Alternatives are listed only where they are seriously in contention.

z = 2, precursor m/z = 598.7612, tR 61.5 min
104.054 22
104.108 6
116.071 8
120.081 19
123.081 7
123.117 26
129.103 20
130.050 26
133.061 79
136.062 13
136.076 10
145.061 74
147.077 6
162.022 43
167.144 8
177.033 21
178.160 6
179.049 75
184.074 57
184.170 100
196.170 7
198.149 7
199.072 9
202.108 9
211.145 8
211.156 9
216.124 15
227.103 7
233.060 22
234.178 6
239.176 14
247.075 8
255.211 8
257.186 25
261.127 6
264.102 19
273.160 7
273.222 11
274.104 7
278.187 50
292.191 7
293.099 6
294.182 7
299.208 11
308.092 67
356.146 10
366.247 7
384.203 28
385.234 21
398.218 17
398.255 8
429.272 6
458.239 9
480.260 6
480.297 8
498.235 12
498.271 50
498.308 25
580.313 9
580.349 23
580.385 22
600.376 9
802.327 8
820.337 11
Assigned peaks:
ion	m/z
y1 +N	133.06
y2 +M	264.10
b7	820.34
y2-NH3	247.08
b7-H2O	802.33
imm. M	104.05
imm. F	120.08
Candidates, best first:
1. SPEEFTEIMN	highly likely, 90%
Modified residues: none
Share of listed intensity explained: 13%
Bonds covered: 3 of 9
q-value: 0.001
Source protein: Hydroxymethylglutaryl-CoA synthase, mitochondrial (Hmgcs2, P54869)
Organism: Mus musculus
Residues the ladder does not order: S1-E7

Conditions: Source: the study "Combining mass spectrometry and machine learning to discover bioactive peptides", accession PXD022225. Taxonomy: Mus musculus. Enzyme: none (no digestion step). Fragmented by HCD.